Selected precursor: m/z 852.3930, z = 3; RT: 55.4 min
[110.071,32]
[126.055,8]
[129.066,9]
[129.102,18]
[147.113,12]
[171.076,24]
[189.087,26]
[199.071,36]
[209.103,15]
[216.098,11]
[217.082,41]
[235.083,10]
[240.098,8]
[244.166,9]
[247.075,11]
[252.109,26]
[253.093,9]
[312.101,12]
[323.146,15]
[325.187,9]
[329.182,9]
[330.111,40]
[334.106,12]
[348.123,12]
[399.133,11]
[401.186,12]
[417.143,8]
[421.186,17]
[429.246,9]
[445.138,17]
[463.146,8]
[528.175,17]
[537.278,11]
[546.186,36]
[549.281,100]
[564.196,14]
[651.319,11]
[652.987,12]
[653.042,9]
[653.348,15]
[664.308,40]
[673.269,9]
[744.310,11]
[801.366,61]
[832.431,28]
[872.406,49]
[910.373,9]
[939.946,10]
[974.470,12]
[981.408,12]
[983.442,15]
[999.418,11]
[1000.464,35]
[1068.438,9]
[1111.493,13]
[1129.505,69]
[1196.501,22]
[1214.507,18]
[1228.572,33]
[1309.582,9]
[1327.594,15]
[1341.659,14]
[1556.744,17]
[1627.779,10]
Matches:
- ESMDTINHASQLVEQAHDMRDK [high]
Modifications: none
Calculated monoisotopic mass: 2554.1540 Da
Precursor error: +1.2 ppm
Explained intensity: 78%
Taxon: Homo sapiens
Observed mass: 2554.157 Da
Residues whose order the peaks leave open: E1-S2, N7-H8, S10-Q11, M19-D21
Peak annotations:
110.07: immonium H
129.10: y1-H2O
147.11: y1
189.09: a2
199.07: b2-H2O
209.10: internal HA
216.10: internal SQ
217.08: b2
247.08: internal MD
252.11: internal NH
253.09: internal HD
323.15: internal NHA
329.18: internal TIN
330.11: b3-H2O
334.11: internal SMD
348.12: b3
401.19: y6++
445.14: b4-H2O
463.15: b4
546.19: b5-H2O
549.28: y4
564.20: b5
664.31: y5
801.37: y6
872.41: y7
910.37: b8-H2O
939.95: y16++
981.41: b9-H2O
983.44: y8-NH3
999.42: b9
1000.46: y8
1068.44: b10-H2O
1111.49: y9-H2O
1129.51: y9
1196.50: b11-H2O
1214.51: b11
1228.57: y10
1309.58: b12-H2O
1327.59: b12
1341.66: y11
1556.74: y13
1627.78: y14

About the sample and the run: Species of origin: Homo sapiens. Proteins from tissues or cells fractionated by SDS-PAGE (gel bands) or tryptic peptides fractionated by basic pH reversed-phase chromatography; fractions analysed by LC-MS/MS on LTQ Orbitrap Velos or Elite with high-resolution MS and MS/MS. Conditions of this sample: clinical group: histologically normal; time: adult; material: rectum; extract: basic reversed-phase peptide fractionation; method: basic reversed-phase fractionation, LTQ Orbitrap Elite; fraction: 07. Digestion: trypsin. Fragmented by HCD.